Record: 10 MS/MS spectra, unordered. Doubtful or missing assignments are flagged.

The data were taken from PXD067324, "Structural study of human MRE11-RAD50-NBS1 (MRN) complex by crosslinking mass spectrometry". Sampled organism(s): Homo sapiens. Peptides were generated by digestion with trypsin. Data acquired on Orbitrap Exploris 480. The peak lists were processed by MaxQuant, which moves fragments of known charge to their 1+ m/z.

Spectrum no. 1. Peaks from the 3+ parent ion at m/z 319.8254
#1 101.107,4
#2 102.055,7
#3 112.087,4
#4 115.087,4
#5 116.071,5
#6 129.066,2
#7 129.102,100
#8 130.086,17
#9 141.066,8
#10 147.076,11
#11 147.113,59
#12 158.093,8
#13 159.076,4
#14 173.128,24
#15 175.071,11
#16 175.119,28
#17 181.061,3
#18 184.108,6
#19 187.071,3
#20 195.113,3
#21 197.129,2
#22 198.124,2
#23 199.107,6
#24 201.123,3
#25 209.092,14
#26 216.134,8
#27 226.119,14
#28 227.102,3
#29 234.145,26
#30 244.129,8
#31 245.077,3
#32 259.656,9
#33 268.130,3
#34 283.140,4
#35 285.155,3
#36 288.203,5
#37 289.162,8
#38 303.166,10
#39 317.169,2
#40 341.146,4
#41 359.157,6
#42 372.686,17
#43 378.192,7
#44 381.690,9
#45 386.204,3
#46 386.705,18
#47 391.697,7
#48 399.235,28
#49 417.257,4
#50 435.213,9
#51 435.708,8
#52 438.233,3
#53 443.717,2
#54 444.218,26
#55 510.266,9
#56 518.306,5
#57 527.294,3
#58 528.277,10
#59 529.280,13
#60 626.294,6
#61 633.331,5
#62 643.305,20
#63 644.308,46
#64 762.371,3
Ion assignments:
* 175.12 = y1
* 288.20 = y2
* 399.24 = y3
* 528.28 = y4
* 643.31 = y5
* 386.20 = y6++
* 443.72 = y7++
* 187.07 = b2
* 158.09 = y1-NH3
* 510.27 = y4-H2O
* 159.08 = a2
* 101.11 = K immonium
* 102.06 = E immonium
* 112.09 = R-NH3 immonium
Likeliest peptide: ADKDEQ(-nh3)IR
Probability: 0.75
Other possibilities: nothing close

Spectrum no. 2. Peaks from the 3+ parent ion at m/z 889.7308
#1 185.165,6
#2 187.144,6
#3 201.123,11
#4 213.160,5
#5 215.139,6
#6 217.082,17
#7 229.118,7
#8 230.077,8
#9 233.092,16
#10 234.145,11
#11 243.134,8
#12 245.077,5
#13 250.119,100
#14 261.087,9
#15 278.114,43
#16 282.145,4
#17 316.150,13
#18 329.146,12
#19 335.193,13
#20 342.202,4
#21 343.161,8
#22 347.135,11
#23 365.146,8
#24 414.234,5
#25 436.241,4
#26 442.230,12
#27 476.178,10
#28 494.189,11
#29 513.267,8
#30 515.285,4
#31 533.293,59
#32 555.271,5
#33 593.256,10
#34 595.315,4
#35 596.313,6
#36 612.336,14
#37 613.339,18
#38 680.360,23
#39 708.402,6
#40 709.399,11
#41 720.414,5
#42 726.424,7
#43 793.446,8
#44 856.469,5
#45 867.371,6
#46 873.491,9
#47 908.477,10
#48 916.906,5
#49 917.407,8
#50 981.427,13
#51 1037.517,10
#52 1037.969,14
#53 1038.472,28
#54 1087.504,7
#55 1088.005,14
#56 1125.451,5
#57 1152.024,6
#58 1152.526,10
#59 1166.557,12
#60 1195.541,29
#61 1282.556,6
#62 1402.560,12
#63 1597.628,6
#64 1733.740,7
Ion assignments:
* 234.15 = y2
* 335.19 = y3
* 436.24 = y4
* 533.29 = y5
* 680.36 = y6
* 793.45 = y7
* 908.48 = y8
* 1037.52 = y9
* 1166.56 = y10
* 1733.74 = y15
* 867.37 = y15++
* 916.91 = y16++
* 981.43 = y17++
* 1037.97 = y18++
* 1087.50 = y19++
* 1152.02 = y20++
* 1195.54 = y21++
* 278.11 = b2
* 365.15 = b3
* 494.19 = b4
* 593.26 = b5
* 1402.56 = b12
* 515.29 = y5-H2O
* 261.09 = b2-NH3
* 347.14 = b3-H2O
* 476.18 = b4-H2O
* 250.12 = a2
* 185.17 = VI-CO internal
* 201.12 = EV-CO internal
* 213.16 = VI internal
* 215.14 = IE-CO internal
* 217.08 = SE internal
* 229.12 = EV internal
* 243.13 = IE internal
* 245.08 = DE internal
* 316.15 = SEV internal
* 342.20 = EVI internal
* 917.41 = y16++ isotope
* 1038.47 = y18++ isotope
* 1088.01 = y19++ isotope
* 1152.53 = y20++ isotope
Likeliest peptide: NYSEVIEVDESDVEEDIFPTTSK and a sodium ion in place of a proton (+21.982 Da), position not fixed by the fragments
Probability: 0.90
Other possibilities: nothing close

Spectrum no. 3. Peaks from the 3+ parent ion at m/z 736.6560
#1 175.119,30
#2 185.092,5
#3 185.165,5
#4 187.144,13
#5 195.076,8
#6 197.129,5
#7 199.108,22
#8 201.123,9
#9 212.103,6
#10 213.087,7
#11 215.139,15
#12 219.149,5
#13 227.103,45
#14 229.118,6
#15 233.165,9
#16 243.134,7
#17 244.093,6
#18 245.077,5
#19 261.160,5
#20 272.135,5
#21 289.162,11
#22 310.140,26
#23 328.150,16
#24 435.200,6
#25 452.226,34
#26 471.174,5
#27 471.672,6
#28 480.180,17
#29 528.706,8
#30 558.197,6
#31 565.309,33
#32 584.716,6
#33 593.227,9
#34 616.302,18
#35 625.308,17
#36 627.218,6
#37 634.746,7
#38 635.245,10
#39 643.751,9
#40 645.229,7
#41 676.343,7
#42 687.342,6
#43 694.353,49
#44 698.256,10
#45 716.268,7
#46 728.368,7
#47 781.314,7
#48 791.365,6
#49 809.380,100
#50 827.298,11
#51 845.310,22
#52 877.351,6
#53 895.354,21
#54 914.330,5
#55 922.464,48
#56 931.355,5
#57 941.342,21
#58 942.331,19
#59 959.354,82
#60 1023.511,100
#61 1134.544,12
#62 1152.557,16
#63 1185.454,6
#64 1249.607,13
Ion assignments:
* 175.12 = y1
* 289.16 = y2
* 452.23 = y3
* 565.31 = y4
* 694.35 = y5
* 809.38 = y6
* 922.46 = y7
* 1023.51 = y8
* 1152.56 = y9
* 1249.61 = y10
* 625.31 = y10++
* 558.20 = b4
* 645.23 = b5
* 716.27 = b6
* 845.31 = b7
* 959.35 = b8
* 480.18 = b8++
* 528.71 = b9++
* 1185.45 = b10
* 593.23 = b10++
* 643.75 = b11++
* 272.14 = y2-NH3
* 435.20 = y3-NH3
* 676.34 = y5-H2O
* 791.37 = y6-H2O
* 1134.54 = y9-H2O
* 616.30 = y10-H2O++
* 213.09 = b2-CH4SO
* 627.22 = b5-H2O
* 698.26 = b6-H2O
* 781.31 = b7-CH4SO
* 827.30 = b7-H2O
* 895.35 = b8-CH4SO
* 941.34 = b8-H2O
* 942.33 = b8-NH3
* 471.17 = b8-H2O++
* 471.67 = b8-NH3++
* 584.72 = b10-NH3++
* 634.75 = b11-H2O++
* 635.25 = b11-NH3++
* 931.36 = a8
* 187.14 = TL-CO internal
* 197.13 = TL-H2O internal
* 199.11 = PE-CO internal
* 201.12 = LD-CO internal
* 212.10 = NP internal
* 215.14 = TL internal
* 227.10 = PE internal
* 229.12 = LD internal
* 243.13 = EI internal
* 244.09 = EN internal
* 245.08 = DE internal
* 310.14 = PET-H2O internal
* 328.15 = PET internal
Likeliest peptide: EM(ox)SH(cam)SAENPETLDEIYNR
Probability: 0.55
Other possibilities: E(cam)M(ox)SHSAENPETLDEIYNR (0.10); (cam)-EM(ox)SHSAENPETLDEIYNR (0.05)
Positional isomers that this scan does not fully resolve.

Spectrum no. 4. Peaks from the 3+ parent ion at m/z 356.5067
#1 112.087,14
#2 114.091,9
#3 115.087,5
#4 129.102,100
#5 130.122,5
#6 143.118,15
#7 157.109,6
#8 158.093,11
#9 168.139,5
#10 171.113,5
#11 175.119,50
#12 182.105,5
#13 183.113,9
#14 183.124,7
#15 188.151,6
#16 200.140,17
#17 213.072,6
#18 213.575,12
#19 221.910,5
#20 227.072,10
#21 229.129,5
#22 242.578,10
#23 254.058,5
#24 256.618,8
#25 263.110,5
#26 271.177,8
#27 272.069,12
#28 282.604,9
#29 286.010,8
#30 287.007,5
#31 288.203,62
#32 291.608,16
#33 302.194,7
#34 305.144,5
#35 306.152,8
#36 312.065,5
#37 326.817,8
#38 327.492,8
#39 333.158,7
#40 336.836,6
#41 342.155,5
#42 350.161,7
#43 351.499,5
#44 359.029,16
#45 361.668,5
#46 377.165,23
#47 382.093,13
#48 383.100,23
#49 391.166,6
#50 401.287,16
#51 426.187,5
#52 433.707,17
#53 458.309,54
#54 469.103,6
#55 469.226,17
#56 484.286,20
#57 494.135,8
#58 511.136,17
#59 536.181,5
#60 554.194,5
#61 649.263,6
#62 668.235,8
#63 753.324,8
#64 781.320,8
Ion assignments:
* 175.12 = y1
* 288.20 = y2
* 401.29 = y3
* 458.31 = y4
* 200.14 = b2
* 382.09 = b3
* 511.14 = b4
* 157.11 = y1-H2O
* 158.09 = y1-NH3
* 271.18 = y2-NH3
* 183.11 = b2-NH3
* 112.09 = R-NH3 immonium
Likeliest peptide: AKEEVGLLR, carrying an iron(III) ion in place of three protons (+52.911 Da) at an undetermined site
Probability: 0.90
Other possibilities: nothing close

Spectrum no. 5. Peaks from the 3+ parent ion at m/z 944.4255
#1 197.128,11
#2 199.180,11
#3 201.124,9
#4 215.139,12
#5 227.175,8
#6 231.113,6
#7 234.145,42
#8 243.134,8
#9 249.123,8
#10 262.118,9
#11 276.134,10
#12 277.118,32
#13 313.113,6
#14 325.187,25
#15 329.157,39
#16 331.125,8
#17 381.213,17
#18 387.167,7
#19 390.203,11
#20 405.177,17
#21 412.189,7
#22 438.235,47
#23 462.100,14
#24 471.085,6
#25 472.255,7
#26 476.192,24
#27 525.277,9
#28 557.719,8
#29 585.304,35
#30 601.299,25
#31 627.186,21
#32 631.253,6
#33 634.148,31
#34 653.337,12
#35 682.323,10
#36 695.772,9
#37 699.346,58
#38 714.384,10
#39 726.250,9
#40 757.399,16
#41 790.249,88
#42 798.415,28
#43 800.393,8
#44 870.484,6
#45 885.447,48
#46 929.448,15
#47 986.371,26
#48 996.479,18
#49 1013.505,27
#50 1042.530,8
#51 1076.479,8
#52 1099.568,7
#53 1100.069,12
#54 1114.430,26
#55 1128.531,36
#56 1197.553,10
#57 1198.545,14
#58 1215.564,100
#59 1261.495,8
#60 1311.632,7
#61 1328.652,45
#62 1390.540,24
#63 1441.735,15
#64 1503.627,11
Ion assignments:
* 234.15 = y2
* 381.21 = y3
* 438.24 = y4
* 585.30 = y5
* 699.35 = y6
* 798.42 = y7
* 885.45 = y8
* 1013.51 = y9
* 1128.53 = y10
* 1215.56 = y11
* 1328.65 = y12
* 1441.74 = y13
* 1099.57 = y19++
* 462.10 = b3
* 634.15 = b5
* 790.25 = b6
* 986.37 = b8
* 1114.43 = b9
* 557.72 = b9++
* 1261.50 = b10
* 631.25 = b10++
* 1390.54 = b11
* 695.77 = b11++
* 1503.63 = b12
* 682.32 = y6-NH3
* 996.48 = y9-NH3
* 1197.55 = y11-H2O
* 1198.55 = y11-NH3
* 1311.63 = y12-NH3
* 726.25 = b6-CH4SO
* 197.13 = PV internal
* 199.18 = IL-CO internal
* 201.12 = LS internal
* 215.14 = EI-CO internal
* 227.18 = IL internal
* 243.13 = EI internal
* 249.12 = FE-CO internal
* 262.12 = NF internal
* 276.13 = QF internal
* 277.12 = FE internal
* 313.11 = SDQ-H2O internal
* 325.19 = PVQ internal
* 329.16 = GDR internal
* 331.13 = SDQ internal
* 387.17 = QFE-H2O internal
* 390.20 = FEI internal
* 405.18 = QFE internal
* 471.09 = C(triox)M(ox)GD internal
* 472.26 = PVQF internal
* 476.19 = M(ox)GDR internal
* 601.30 = PVQFE internal
* 714.38 = PVQFEI internal
* 1100.07 = y19++ isotope
Likeliest peptide: YC(triox)M(ox)GDRPVQFEILSDQSVNFGFSK
Probability: 0.85
Other possibilities: nothing close

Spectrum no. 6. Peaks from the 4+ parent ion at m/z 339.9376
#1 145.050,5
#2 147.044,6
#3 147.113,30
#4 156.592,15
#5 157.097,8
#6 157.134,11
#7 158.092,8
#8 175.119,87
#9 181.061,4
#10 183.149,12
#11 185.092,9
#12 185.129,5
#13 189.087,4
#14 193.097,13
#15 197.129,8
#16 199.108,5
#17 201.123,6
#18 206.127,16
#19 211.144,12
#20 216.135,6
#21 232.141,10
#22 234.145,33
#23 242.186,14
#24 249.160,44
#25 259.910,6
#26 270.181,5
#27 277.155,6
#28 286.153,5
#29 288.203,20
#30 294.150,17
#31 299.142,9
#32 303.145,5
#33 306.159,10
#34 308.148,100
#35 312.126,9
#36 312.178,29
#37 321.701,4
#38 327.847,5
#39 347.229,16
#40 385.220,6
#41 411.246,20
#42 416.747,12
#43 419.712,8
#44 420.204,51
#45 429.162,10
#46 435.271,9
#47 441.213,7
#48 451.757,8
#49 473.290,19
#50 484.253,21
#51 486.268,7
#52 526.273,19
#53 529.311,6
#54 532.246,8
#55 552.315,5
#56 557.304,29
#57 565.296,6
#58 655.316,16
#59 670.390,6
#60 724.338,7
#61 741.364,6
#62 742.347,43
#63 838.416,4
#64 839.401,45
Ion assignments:
* 175.12 = y1
* 312.18 = y2
* 156.59 = y2++
* 411.25 = y3
* 206.13 = y3++
* 526.27 = y4
* 655.32 = y5
* 742.35 = y6
* 839.40 = y7
* 420.20 = y7++
* 484.25 = y8++
* 277.16 = b2
* 158.09 = y1-NH3
* 724.34 = y6-H2O
* 249.16 = a2
* 157.10 = PS-CO internal
* 185.09 = PS internal
* 242.19 = LK internal
* 429.16 = PSQ(deam)D internal
Likeliest peptide: LYLKPSQ(deam)DVHR
Probability: 0.99
Other possibilities: nothing close

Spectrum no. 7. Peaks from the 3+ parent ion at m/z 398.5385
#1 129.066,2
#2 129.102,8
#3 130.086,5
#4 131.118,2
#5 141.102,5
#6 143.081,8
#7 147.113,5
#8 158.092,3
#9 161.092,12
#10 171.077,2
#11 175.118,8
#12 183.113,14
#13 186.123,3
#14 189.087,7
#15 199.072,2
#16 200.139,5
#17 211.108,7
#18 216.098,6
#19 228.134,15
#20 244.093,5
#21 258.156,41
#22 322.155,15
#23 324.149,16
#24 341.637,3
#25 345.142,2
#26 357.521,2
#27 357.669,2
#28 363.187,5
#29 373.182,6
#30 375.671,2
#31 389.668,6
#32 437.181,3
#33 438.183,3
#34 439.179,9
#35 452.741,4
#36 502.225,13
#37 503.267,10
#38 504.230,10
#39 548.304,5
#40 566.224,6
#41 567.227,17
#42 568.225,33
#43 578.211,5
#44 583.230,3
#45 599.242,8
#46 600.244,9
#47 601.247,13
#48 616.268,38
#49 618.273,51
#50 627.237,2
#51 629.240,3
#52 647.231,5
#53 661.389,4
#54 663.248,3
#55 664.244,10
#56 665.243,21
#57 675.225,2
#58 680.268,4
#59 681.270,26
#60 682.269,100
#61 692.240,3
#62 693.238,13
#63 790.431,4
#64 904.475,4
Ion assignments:
* 147.11 = y1
* 363.19 = y3
* 548.30 = y4
* 661.39 = y5
* 790.43 = y6
* 904.48 = y7
* 452.74 = y7++
* 503.27 = y8++
* 189.09 = b2
* 129.10 = y1-H2O
* 130.09 = y1-NH3
* 171.08 = b2-H2O
* 161.09 = a2
Likeliest peptide: STTNELK(cam)SEK
Probability: 0.40
Other possibilities: nothing close

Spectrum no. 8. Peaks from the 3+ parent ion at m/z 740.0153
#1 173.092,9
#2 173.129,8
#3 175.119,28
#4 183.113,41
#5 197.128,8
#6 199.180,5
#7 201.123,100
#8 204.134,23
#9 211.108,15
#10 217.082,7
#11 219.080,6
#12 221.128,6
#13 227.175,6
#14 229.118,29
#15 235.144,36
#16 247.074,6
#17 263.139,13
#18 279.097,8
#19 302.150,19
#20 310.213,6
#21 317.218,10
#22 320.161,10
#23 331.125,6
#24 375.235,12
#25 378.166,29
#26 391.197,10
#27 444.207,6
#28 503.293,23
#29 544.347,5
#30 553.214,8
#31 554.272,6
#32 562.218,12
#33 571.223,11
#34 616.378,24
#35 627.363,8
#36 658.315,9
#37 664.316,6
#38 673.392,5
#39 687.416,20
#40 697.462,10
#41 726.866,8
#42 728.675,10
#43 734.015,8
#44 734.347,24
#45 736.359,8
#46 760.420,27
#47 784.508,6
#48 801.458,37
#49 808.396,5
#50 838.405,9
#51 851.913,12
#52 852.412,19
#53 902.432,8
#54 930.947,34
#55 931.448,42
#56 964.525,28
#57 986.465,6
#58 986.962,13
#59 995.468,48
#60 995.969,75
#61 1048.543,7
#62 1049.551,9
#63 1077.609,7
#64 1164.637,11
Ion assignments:
* 175.12 = y1
* 375.24 = y3
* 503.29 = y4
* 616.38 = y5
* 687.42 = y6
* 801.46 = y7
* 964.53 = y8
* 1077.61 = y9
* 1164.64 = y10
* 726.87 = y12++
* 808.40 = y13++
* 851.91 = y14++
* 902.43 = y15++
* 930.95 = y16++
* 995.47 = y17++
* 229.12 = b2
* 571.22 = b10++
* 986.47 = y17-H2O++
* 986.96 = y17-NH3++
* 211.11 = b2-H2O
* 562.22 = b10-H2O++
* 201.12 = a2
* 734.02 = parent-H2O+++
* 734.35 = parent-NH3+++
* 391.20 = LYN internal
* 852.41 = y14++ isotope
* 931.45 = y16++ isotope
* 995.97 = y17++ isotope
Likeliest peptide: EVEGTSYHESLYNALQSLR plus a sodium ion in place of a proton (+21.982 Da), site not determined
Probability: 0.90
Other possibilities: nothing close

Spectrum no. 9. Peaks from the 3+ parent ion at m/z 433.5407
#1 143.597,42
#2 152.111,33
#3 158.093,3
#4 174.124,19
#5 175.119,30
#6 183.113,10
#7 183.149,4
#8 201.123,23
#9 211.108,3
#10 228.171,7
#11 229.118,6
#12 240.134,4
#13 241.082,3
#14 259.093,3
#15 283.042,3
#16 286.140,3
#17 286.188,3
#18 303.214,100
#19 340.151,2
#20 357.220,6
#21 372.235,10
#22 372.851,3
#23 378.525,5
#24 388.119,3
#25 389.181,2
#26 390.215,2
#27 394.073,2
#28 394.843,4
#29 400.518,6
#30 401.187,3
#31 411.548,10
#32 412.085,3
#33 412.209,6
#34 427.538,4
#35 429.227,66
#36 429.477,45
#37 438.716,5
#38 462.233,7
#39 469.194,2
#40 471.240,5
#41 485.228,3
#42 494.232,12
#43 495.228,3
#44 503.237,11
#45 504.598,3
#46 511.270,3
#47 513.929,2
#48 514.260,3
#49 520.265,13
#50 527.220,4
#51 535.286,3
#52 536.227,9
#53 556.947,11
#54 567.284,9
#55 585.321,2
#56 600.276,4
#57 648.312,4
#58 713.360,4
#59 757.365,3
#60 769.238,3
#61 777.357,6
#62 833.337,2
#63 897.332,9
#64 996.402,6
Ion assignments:
* 175.12 = y1
* 303.21 = y2
* 152.11 = y2++
* 536.23 = y8++
* 600.28 = y9++
* 400.52 = y9+++
* 228.17 = b2
* 585.32 = b5
* 996.40 = b8
* 158.09 = y1-NH3
* 286.19 = y2-NH3
* 143.60 = y2-NH3++
* 527.22 = y8-H2O++
* 427.54 = parent-H2O+++
* 394.07 = EMC(triox)-H2O internal
* 412.09 = EMC(triox) internal
Likeliest peptide: VKEVEEMC(triox)KR
Probability: 0.85
Other possibilities: nothing close

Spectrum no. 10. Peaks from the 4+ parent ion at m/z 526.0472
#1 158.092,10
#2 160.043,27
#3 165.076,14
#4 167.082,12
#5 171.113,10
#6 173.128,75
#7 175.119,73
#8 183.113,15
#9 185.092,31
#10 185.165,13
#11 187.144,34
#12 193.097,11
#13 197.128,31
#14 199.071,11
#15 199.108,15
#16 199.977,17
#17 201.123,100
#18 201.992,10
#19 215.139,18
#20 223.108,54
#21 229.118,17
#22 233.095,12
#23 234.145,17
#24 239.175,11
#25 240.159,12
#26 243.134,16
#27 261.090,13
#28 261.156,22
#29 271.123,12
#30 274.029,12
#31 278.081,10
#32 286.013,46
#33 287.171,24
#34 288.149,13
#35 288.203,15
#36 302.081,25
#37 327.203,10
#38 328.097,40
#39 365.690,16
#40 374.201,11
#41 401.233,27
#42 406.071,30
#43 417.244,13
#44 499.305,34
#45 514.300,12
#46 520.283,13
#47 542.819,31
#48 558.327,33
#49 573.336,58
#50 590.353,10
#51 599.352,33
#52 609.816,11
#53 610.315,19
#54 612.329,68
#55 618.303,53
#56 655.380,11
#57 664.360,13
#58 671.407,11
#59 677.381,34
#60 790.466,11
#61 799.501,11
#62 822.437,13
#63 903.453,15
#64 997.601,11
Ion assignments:
* 261.16 = y2
* 558.33 = y5
* 671.41 = y6
* 799.50 = y7
* 997.60 = y9
* 499.31 = y9++
* 542.82 = y10++
* 288.15 = b2
* 401.23 = b3
* 201.12 = b3++
* 612.33 = b5
* 903.45 = b7
* 327.20 = y6-H2O++
* 590.35 = y11-H2O++
* 271.12 = b2-NH3
Likeliest peptide: MRIPNYQLSPTKLPSINK with an M+1 precursor
Probability: 0.99
Other possibilities: nothing close